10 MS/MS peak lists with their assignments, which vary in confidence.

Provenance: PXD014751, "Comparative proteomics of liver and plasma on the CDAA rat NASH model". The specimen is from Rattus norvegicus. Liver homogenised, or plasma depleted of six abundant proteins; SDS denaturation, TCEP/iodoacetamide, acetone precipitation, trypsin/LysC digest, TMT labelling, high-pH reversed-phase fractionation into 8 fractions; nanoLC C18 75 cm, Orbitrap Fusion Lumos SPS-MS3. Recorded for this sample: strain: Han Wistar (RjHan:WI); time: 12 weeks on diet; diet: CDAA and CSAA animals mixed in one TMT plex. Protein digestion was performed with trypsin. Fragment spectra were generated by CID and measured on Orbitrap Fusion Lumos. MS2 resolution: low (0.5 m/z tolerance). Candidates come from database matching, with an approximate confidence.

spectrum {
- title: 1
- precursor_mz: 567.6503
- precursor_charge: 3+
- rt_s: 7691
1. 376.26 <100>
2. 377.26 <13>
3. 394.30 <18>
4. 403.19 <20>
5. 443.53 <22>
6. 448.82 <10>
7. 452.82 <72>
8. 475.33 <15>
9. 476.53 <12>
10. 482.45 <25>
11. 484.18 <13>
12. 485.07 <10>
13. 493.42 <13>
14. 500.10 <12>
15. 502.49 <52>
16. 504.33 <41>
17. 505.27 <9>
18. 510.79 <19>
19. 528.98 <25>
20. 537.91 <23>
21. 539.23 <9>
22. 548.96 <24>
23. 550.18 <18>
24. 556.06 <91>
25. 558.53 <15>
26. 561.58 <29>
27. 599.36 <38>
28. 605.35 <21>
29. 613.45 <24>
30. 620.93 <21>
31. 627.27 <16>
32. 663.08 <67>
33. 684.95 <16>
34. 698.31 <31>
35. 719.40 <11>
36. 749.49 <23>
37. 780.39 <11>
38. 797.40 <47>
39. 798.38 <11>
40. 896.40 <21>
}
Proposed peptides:
#1 ANEQLAAVVAETQK(tmt) - 0.99
Modifications: a TMT 6/10/11-plex tag on K14
Formula: C70[13C]4H126N19[15N]O25
Calculated monoisotopic mass: 1699.9308 Da
Explained intensity: 61%
Observed mass: 1699.929 Da
Residues the ladder does not order: A1-A6
Peak annotations: 376.26 (y1) | 377.26 (y1 13C) | 403.19 (y5²⁺) | 448.82 (b9²⁺) | 452.82 (y6²⁺) | 475.33 (b10-H2O²⁺) | 484.18 (b10²⁺) | 502.49 (y7²⁺) | 504.33 (y2) | 505.27 (y2 13C) | 537.91 (y8²⁺) | 539.23 (b5-NH3) | 548.96 (b11²⁺) | 599.36 (b12²⁺) | 605.35 (y3) | 627.27 (b6) | 663.08 (b13²⁺) | 698.31 (b7) | 797.40 (b8) | 798.38 (b8 13C) | 896.40 (b9)

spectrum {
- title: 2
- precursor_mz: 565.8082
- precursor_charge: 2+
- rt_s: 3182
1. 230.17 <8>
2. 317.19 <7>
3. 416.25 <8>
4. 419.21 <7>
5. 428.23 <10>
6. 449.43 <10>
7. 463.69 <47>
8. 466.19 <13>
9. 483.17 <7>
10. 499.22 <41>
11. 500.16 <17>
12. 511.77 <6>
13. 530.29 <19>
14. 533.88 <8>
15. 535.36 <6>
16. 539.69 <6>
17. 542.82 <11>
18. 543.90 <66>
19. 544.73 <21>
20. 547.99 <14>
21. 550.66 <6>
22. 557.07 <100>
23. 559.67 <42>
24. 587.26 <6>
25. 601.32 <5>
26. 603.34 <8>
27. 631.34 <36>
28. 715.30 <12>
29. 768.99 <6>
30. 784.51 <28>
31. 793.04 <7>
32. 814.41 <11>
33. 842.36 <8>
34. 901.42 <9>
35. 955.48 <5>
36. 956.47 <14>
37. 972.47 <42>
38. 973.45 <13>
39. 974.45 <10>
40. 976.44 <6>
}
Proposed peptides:
#1 (tmt)-SVNTPNNR - 0.99
Modifications: a TMT 6/10/11-plex tag on the N-terminus
Formula: C43[13C]4H80N15[15N]O16
Calculated monoisotopic mass: 1129.6043 Da
Explained intensity: 33%
Observed mass: 1129.602 Da
Specificity: one end was not made by the enzyme
Residues the ladder does not order: P5-N6
Peak annotations: 317.19 (b1) | 416.25 (b2) | 483.17 (y4-NH3) | 530.29 (b3) | 557.07 (prec-H2O²⁺) | 601.32 (y5) | 603.34 (a4) | 631.34 (b4) | 715.30 (y6) | 814.41 (y7) | 842.36 (b6) | 956.47 (b7)

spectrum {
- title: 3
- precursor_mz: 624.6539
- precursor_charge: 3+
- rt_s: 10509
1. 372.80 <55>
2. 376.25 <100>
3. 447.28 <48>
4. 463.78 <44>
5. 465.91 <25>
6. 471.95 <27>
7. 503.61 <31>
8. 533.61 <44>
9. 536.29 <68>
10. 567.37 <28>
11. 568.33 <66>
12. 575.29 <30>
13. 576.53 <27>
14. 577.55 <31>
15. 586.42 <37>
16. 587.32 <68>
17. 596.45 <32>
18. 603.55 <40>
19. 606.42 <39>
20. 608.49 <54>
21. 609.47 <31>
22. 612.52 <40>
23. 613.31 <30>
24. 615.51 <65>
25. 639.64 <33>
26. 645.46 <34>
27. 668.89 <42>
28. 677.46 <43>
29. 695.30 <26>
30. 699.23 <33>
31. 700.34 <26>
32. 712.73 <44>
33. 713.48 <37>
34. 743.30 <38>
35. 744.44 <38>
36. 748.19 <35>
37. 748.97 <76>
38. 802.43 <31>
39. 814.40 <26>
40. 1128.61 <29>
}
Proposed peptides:
#1 (tmt)-WLQC(cam)IQDYC(cam)K(tmt) - 0.99
Modifications: a TMT 6/10/11-plex tag on the N-terminus, carbamidomethylation on C4, carbamidomethylation on C9 and a TMT 6/10/11-plex tag on K10
Formula: C78[13C]8H132N18[15N]2O22S2
Calculated monoisotopic mass: 1870.9476 Da
Explained intensity: 31%
Observed mass: 1870.940 Da
Specificity: one end was not made by the enzyme
Residues the ladder does not order: W1-Q3, C4-I5
Peak annotations: 376.25 (y1) | 465.91 (b5²⁺) | 471.95 (y5²⁺) | 536.29 (y2) | 587.32 (b7²⁺) | 608.49 (y7²⁺) | 668.89 (b8²⁺) | 699.23 (y3) | 748.97 (b9²⁺) | 814.40 (y4)

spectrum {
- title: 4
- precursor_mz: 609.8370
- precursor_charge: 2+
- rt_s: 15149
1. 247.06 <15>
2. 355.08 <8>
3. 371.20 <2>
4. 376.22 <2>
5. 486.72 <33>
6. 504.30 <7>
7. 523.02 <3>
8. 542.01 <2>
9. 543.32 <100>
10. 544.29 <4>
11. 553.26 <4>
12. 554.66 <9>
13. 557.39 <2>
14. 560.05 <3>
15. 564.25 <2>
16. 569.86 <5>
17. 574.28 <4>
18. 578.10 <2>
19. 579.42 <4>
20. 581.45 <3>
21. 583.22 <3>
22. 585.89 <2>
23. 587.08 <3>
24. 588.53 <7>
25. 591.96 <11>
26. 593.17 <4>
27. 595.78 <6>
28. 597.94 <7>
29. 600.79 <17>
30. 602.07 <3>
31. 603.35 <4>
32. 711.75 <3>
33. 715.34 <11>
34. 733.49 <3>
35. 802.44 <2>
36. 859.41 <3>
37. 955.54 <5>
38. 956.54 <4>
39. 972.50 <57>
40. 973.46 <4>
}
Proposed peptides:
#1 (tmt)-WWISGILD - 0.98
Modifications: a TMT 6/10/11-plex tag on the N-terminus
Formula: C57[13C]4H88N11[15N]O14
Calculated monoisotopic mass: 1217.6647 Da
Explained intensity: 32%
Observed mass: 1217.659 Da
Specificity: one end was not made by the enzyme
Residues the ladder does not order: W1-I3, L7-D8
Peak annotations: 247.06 (y2) | 504.30 (y5) | 574.28 (a2) | 600.79 (prec-H2O²⁺) | 715.34 (b3) | 802.44 (b4) | 859.41 (b5) | 972.50 (b6) | 973.46 (b6 13C)

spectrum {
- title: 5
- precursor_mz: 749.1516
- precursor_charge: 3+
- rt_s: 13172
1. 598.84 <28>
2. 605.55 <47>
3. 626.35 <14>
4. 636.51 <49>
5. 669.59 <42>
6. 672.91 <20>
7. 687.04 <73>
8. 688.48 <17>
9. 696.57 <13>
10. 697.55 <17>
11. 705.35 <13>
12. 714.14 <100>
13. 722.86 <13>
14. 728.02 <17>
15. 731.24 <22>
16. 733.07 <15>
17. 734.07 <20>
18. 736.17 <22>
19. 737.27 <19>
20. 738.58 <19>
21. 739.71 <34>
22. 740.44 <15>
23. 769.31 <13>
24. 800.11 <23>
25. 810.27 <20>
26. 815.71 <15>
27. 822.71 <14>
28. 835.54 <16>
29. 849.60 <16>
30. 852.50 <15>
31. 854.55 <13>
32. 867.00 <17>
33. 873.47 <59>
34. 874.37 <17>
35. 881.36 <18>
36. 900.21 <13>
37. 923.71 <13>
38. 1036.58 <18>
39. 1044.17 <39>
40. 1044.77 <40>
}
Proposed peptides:
#1 (tmt)-GLLLLLK(tmt)YPEVTAK(tmt) - 0.99
Modifications: a TMT 6/10/11-plex tag on the N-terminus, a TMT 6/10/11-plex tag on K7 and a TMT 6/10/11-plex tag on K14
Formula: C99[13C]12H188N19[15N]3O25
Calculated monoisotopic mass: 2244.4430 Da
Explained intensity: 37%
Observed mass: 2244.433 Da
Specificity: one end was not made by the enzyme
Residues the ladder does not order: G1-L2, P9-E10, A13-K14
Peak annotations: 605.55 (b7²⁺) | 626.35 (b4) | 687.04 (b8²⁺) | 697.55 (y8²⁺) | 739.71 (b5) | 800.11 (b10²⁺) | 849.60 (b11²⁺) | 852.50 (b6) | 867.00 (y11²⁺) | 873.47 (y6) | 874.37 (y6 13C) | 900.21 (b12²⁺) | 923.71 (y12²⁺) | 1036.58 (y7)

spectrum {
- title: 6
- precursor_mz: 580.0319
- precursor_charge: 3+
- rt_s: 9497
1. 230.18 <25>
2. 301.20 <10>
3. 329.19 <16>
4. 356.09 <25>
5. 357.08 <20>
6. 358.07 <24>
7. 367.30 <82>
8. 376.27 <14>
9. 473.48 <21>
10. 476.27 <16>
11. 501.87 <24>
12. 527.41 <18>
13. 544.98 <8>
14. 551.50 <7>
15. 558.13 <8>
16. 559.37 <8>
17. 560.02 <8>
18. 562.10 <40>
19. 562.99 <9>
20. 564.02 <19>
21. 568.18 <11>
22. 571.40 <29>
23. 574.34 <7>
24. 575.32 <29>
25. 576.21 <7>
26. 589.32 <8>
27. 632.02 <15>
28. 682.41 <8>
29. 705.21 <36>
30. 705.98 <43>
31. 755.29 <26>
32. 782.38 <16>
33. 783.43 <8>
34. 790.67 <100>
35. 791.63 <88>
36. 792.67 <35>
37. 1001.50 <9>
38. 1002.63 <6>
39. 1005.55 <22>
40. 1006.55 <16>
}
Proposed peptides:
#1 (tmt)-VFIFGPDK(tmt)K(tmt) - 0.99
Modifications: a TMT 6/10/11-plex tag on the N-terminus, a TMT 6/10/11-plex tag on K8 and a TMT 6/10/11-plex tag on K9
Formula: C76[13C]12H139N14[15N]3O18
Calculated monoisotopic mass: 1737.0798 Da
Explained intensity: 38%
Observed mass: 1737.074 Da
Specificity: one end was not made by the enzyme
Residues the ladder does not order: P6-D7
Peak annotations: 301.20 (a1) | 329.19 (b1) | 367.30 (y2²⁺) | 376.27 (y1) | 473.48 (y4²⁺) | 476.27 (b2) | 501.87 (y5²⁺) | 571.40 (b3-H2O) | 574.34 (prec-H2O³⁺) | 575.32 (y6²⁺) | 589.32 (b3) | 632.02 (y7²⁺) | 682.41 (b8²⁺) | 705.21 (y8²⁺) | 1005.55 (b7) | 1006.55 (b7 13C)

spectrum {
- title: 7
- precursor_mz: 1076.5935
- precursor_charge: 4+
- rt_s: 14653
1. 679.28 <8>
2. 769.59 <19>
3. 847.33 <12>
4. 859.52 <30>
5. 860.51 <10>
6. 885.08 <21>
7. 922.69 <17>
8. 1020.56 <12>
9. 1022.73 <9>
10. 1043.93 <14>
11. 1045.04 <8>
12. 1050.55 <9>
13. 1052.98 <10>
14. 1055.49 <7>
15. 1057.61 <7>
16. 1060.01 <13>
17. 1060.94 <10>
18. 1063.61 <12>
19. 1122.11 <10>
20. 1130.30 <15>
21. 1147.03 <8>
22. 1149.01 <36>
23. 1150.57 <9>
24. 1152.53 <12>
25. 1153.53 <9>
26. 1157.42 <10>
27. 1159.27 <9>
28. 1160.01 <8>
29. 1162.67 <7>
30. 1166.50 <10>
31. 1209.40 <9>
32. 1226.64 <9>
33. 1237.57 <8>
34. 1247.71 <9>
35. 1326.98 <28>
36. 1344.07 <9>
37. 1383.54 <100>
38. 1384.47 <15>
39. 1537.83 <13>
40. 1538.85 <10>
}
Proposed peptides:
#1 (tmt)-SFNTVPYIVGINK(tmt)QEFGWIIPTLM(ox)GYPLSEGK(tmt) with an M+1 precursor - 0.85
Modifications: a TMT 6/10/11-plex tag on the N-terminus, a TMT 6/10/11-plex tag on K13, oxidation on M24 and a TMT 6/10/11-plex tag on K32
Formula: C194[13C]12H316N41[15N]3O53S
Calculated monoisotopic mass: 4301.3419 Da
Explained intensity: 47%
Observed mass: 4302.345 Da (M+1 peak)
Residues the ladder does not order: S1-T4, V5-F16, G17-I19, P21-L23, M24-G25, P27-K32
Peak annotations: 679.28 (b4) | 769.59 (y12²⁺) | 859.52 (y6) | 860.51 (y6 13C) | 1020.56 (b7-H2O) | 1022.73 (y7) | 1149.01 (b16²⁺) | 1226.64 (y9) | 1326.98 (b19²⁺) | 1383.54 (b20²⁺) | 1537.83 (y12)

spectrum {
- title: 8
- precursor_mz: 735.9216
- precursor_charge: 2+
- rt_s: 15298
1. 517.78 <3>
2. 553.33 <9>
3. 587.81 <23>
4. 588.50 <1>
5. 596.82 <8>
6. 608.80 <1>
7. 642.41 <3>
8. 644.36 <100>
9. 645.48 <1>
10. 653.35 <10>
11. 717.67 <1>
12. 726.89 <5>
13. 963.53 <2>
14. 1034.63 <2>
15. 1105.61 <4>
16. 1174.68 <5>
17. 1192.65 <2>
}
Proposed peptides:
#1 (tmt)-ISLVSSFAASLF - 0.90
Modifications: a TMT 6/10/11-plex tag on the N-terminus
Formula: C67[13C]4H112N13[15N]O19
Calculated monoisotopic mass: 1469.8333 Da
Explained intensity: 12%
Observed mass: 1469.829 Da
Specificity: one end was not made by the enzyme
Residues the ladder does not order: I1-V4, S5-F7, L11-F12
Peak annotations: 642.41 (b4) | 726.89 (prec-H2O²⁺) | 963.53 (b7) | 1034.63 (b8) | 1105.61 (b9) | 1174.68 (b10-H2O) | 1192.65 (b10)

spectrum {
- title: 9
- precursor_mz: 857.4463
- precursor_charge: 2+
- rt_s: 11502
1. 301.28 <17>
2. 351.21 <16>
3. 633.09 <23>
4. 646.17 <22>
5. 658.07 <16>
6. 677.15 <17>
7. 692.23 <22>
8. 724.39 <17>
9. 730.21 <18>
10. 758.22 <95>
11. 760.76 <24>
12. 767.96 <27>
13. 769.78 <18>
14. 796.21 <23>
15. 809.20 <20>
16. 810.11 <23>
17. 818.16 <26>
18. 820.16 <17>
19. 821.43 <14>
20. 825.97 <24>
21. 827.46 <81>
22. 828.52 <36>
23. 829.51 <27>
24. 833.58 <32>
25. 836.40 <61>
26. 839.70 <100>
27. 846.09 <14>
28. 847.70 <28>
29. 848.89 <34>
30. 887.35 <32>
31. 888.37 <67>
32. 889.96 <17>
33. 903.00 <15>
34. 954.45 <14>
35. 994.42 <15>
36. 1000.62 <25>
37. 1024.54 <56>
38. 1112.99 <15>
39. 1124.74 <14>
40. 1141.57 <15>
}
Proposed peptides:
#1 (tmt)-ALDQGIPVTSASYY - 0.50
Observed mass: 1712.878 Da
Peak annotations: 301.28 (b1) | 827.46 (b6) | 828.52 (b6 13C) | 848.89 (prec-H2O²⁺) | 887.35 (y8) | 1000.62 (y9) | 1124.74 (b9)

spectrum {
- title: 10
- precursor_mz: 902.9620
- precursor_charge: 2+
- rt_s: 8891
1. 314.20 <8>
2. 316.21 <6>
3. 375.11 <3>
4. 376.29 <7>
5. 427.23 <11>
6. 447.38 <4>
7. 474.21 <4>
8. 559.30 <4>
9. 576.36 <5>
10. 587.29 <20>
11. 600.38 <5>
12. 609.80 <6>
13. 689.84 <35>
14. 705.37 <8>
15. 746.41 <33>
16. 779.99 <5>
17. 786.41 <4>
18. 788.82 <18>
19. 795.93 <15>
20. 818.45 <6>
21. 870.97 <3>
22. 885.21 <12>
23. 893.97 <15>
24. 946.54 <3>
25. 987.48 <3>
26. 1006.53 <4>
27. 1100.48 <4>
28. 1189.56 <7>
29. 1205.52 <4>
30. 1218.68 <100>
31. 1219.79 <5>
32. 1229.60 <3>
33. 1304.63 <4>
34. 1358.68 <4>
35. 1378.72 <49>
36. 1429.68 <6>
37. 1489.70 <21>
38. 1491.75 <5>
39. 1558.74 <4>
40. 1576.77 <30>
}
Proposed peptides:
#1 DVVIC(cam)PDTSLEEAK(tmt) - 0.99
Modifications: carbamidomethylation on C5 and a TMT 6/10/11-plex tag on K14
Formula: C74[13C]4H130N17[15N]O28S
Calculated monoisotopic mass: 1803.9127 Da
Explained intensity: 72%
Observed mass: 1803.909 Da
Residues the ladder does not order: D1-V2, P6-D7, T8-S9
Peak annotations: 314.20 (b3) | 376.29 (y1) | 427.23 (b4) | 447.38 (y2) | 576.36 (y3) | 587.29 (b5) | 609.80 (y9²⁺) | 689.84 (y10²⁺) | 705.37 (y4) | 746.41 (y11²⁺) | 795.93 (y12²⁺) | 818.45 (y5) | 893.97 (prec-H2O²⁺) | 987.48 (b9) | 1006.53 (y7) | 1100.48 (b10) | 1218.68 (y9) | 1219.79 (y9 13C) | 1229.60 (b11) | 1358.68 (b12) | 1378.72 (y10) | 1429.68 (b13) | 1491.75 (y11)